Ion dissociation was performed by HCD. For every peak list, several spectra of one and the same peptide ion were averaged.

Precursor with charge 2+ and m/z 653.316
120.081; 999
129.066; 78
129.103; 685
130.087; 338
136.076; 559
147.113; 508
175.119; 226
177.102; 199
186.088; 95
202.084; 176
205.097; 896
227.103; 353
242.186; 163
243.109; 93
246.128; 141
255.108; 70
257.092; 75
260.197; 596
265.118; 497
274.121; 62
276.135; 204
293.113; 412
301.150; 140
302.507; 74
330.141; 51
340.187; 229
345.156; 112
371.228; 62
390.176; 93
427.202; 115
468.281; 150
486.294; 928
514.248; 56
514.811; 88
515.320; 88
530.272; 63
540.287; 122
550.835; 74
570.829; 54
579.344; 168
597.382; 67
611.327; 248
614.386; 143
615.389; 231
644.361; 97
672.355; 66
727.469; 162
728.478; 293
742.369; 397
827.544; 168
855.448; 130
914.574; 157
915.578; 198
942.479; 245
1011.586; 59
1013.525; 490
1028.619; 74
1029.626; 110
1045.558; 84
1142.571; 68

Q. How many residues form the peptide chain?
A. Residue count: 11.

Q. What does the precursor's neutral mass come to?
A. M = (m/z − 1.00728) × 2 = 1304.617 Da.

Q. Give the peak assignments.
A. {"y1 +R": 175.12, "y3 +HD": 427.20, "y4 +L": 540.29, "y5 +A": 611.33, "y6 +M": 742.37, "y7 +L": 855.45, "y8 +S": 942.48, "y9 +A": 1013.53, "y10 +E": 1142.57, "b2 +YE": 293.11, "a2": 265.12, "immonium Y": 136.08}

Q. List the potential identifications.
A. YEASLMALHDR
Confidence: 99%

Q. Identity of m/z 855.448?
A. What appears at m/z 855.448 is y7, namely the last 7 residues (LMALHDR), charge 1+.